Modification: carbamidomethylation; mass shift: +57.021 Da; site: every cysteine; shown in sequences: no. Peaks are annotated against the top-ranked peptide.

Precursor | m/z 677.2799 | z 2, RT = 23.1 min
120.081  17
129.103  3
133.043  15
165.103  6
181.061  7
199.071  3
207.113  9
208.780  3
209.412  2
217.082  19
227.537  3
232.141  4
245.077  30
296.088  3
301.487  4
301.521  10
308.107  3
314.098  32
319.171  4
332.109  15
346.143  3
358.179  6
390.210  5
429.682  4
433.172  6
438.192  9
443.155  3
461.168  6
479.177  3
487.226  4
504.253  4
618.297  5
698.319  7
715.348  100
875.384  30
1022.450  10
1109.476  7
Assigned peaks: y_2 at 232.14; y_3 at 319.17; y_4 at 390.21; y_5 at 504.25; y_6 at 618.30; y_7 at 715.35; y_7++ at 358.18; y_8 at 875.38; y_8++ at 438.19; y_9 at 1022.45; y_10 at 1109.48; b_2 at 245.08; b_3 at 332.11; b_4 at 479.18; y_5-NH3 at 487.23; y_7-NH3 at 698.32; y_8-NH3++ at 429.68; b_3-H2O at 314.10; b_4-H2O at 461.17; a_2 at 217.08; int. FC at 308.11; imm F at 120.08; imm C(cam) at 133.04
Likeliest peptide: DESFCPNNASGR [high]
Mods: only the fixed ones; Formula: C53H80N18O22S; Monoisotopic mass: 1352.5415 Da; Error: +2.7 ppm; Explained intensity: 84%; Observed mass: 1352.545 Da; Stretches of unproven order: D1-E2, G11-R12

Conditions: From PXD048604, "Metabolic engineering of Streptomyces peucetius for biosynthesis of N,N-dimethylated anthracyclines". The sample was prepared from Streptomyces peucetius subsp. caesius. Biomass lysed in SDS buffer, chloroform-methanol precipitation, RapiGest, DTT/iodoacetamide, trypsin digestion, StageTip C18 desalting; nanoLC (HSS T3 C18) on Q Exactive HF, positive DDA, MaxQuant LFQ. Cleavage enzyme: trypsin. The instrument in this experiment was Q Exactive HF; ions were fragmented by HCD.